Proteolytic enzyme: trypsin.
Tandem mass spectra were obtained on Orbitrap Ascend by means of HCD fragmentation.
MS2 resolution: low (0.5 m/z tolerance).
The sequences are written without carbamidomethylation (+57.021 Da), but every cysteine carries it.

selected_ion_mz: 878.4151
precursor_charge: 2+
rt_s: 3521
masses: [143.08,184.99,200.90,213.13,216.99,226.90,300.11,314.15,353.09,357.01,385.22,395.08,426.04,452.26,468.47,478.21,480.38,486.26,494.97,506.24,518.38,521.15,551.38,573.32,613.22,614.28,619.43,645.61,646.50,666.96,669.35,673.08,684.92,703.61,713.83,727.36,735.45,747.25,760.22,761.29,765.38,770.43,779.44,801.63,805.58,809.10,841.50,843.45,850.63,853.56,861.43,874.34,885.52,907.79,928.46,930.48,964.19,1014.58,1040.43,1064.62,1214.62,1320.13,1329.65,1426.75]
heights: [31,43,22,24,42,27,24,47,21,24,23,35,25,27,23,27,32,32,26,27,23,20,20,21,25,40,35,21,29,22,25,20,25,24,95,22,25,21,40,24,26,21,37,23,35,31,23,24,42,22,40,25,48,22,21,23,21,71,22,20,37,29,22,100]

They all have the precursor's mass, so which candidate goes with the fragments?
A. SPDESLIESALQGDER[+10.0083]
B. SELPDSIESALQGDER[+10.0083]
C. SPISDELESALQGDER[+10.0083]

Candidate B. Matches among the b and y ions: 8 for A, 13 for B and 8 for C.

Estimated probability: 99%
Identified fragments:
184.99	y1
216.99	b2
314.15	y2
486.26	y4
614.28	y5
713.83	y13^2+
727.36	y6
770.43	y14^2+
843.45	a8
853.56	b8-H2O
885.52	y8
930.48	a9
1014.58	y9
1214.62	y11
1329.65	y12
1426.75	y13